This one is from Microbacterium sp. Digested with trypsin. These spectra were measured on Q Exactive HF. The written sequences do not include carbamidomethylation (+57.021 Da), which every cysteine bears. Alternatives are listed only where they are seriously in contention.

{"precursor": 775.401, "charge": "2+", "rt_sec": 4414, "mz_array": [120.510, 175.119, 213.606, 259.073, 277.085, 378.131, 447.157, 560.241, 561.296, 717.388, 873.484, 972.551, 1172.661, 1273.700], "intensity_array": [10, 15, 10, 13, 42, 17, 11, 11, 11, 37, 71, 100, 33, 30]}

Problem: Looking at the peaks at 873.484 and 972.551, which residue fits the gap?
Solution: The gap comes to 99.067. The residue that fits is valine (V), residue mass 99.068.

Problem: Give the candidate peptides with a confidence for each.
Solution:
1. M(ox)ETSIVGVGVGITDR 0.99

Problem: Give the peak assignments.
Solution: 972.551 is y10, 873.484 is y9, 277.085 is b2, 717.388 is y7, 1172.661 is y12, 1273.700 is y13, 378.131 is b3, 175.119 is y1, 259.073 is b2-H2O, 561.296 is y5, 447.157 is b4-H2O, 560.241 is b5-H2O

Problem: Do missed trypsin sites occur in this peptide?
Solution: None.

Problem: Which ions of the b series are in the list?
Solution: b2 and b3.